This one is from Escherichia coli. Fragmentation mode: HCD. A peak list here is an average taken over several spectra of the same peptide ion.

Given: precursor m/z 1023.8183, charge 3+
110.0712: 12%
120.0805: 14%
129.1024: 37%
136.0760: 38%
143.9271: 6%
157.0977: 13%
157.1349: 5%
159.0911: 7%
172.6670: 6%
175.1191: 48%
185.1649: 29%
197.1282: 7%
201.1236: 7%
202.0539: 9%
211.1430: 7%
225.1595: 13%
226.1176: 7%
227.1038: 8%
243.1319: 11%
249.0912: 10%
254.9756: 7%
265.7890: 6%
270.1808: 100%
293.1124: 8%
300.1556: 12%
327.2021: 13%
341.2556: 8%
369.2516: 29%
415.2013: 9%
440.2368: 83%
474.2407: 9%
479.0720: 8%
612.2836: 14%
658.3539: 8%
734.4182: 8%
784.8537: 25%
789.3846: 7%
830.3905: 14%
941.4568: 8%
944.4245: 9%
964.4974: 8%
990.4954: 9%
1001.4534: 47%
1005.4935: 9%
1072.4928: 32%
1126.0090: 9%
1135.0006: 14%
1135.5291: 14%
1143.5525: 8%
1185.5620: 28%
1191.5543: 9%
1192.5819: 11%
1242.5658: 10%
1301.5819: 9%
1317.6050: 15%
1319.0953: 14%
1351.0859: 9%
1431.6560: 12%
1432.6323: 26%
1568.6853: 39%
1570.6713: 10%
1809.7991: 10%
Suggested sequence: GVIVAM[Oxidation]TLEEAEAAVHDMLAGN[Deamidated]AFGDAGHR [high]
Matched intensity: 45% | Source protein: Phosphoribosylamine--glycine ligase (purD, P15640) | Protein positions: 154-183 | Stretches of unproven order: G1-V2, A5-T7, E9-H16, M18-N22, A23-F24, G25-D26, A27-H29
Assignments: imm. H (110.0712) | imm. F (120.0805) | a2 (129.1024) | b2 (157.0977) | y1 (175.1191) | internal LE (243.1319) | internal M[Oxidation]T (249.0912) | b3 (270.1808) | a4 (341.2556) | b4 (369.2516) | y4 (440.2368) | y6 (612.2836) | y8 (830.3905) | y22-H2O++ (1126.0090) | y22++ (1135.0006) | y23++ (1191.5543) | y13 (1317.6050) | y14 (1432.6323)